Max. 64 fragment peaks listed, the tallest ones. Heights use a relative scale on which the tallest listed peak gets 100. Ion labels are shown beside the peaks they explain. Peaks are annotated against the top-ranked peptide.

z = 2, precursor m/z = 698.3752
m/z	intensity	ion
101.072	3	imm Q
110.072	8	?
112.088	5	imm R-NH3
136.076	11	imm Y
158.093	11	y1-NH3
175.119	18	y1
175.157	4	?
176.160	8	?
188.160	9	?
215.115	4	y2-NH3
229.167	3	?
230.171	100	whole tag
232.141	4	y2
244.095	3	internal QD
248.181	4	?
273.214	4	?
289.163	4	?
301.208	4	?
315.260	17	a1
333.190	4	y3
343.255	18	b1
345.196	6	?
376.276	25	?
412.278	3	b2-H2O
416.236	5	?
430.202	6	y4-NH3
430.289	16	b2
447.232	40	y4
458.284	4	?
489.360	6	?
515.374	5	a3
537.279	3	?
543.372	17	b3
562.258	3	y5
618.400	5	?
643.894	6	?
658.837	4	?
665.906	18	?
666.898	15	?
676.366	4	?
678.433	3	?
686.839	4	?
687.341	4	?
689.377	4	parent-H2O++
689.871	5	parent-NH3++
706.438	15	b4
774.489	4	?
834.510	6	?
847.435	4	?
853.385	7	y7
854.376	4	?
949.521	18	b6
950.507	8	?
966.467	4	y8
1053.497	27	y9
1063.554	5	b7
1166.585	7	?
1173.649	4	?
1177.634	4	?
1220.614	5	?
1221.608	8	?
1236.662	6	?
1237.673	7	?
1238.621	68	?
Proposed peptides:
1. (+229.16)-ISLYQDNTGR 0.99
Chemical formula: C57[13C]4H99N16[15N]O20 | Cleavages seen: 9 of 9 | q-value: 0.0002 | Taxon: Homo sapiens

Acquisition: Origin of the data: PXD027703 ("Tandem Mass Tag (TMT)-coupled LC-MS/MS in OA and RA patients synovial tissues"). Sample organism: Homo sapiens. Sample conditions: run type: fraction series; material: synovial tissue; mixed groups: rheumatoid arthritis pools and osteoarthritis pools; extract: high pH reversed-phase peptide fraction. Digested with trypsin. Fragment spectra were generated by HCD and measured on Q Exactive.